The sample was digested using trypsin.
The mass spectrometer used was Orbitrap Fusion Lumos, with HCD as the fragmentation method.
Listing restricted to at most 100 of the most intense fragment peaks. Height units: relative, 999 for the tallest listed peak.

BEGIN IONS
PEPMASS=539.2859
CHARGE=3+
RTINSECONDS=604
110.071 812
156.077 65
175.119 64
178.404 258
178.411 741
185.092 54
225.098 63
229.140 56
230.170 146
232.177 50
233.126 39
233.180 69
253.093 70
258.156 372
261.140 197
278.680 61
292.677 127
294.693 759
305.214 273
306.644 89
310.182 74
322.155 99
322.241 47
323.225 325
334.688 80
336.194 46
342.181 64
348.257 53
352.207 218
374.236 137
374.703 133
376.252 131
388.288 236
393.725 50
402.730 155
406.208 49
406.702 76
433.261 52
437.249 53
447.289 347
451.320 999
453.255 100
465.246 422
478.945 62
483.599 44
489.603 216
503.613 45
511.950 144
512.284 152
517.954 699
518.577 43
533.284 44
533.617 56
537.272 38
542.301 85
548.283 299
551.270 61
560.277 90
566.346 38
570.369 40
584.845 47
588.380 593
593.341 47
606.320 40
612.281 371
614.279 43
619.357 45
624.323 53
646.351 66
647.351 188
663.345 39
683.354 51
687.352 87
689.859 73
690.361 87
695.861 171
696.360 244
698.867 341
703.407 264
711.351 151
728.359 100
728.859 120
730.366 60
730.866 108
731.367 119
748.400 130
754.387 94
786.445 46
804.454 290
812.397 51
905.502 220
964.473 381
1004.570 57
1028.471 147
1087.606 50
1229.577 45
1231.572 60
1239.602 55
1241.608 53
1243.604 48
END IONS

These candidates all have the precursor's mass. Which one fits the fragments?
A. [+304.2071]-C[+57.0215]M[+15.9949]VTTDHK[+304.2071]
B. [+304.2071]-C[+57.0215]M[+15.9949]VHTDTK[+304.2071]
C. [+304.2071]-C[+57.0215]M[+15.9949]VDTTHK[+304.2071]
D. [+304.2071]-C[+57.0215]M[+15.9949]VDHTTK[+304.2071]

Option A, [+304.2071]-C[+57.0215]M[+15.9949]VTTDHK[+304.2071]. Looking at matched b and y ions, we get 15 for A, 7 for B, 10 for C and 7 for D.

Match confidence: firm
Labelled peaks: {"110.071": "imm H", "294.693": "y2++", "305.214": "intact tag", "352.207": "y3++", "393.725": "y4-H2O++", "402.730": "y4++", "437.249": "a1", "451.320": "y1", "453.255": "y5++", "465.246": "b1", "517.954": "precursor-CH4SO+++", "533.284": "precursor-H2O+++", "533.617": "precursor-H2O+++ iso1", "548.283": "b2-CH4SO", "570.369": "y2-H2O", "588.380": "y2", "612.281": "b2", "647.351": "b3-CH4SO", "683.354": "a3", "703.407": "y3", "711.351": "b3", "748.400": "b4-CH4SO", "786.445": "y4-H2O", "804.454": "y4", "812.397": "b4", "905.502": "y5", "964.473": "b6-CH4SO", "1004.570": "y6", "1028.471": "b6", "1087.606": "y7-CH4SO"}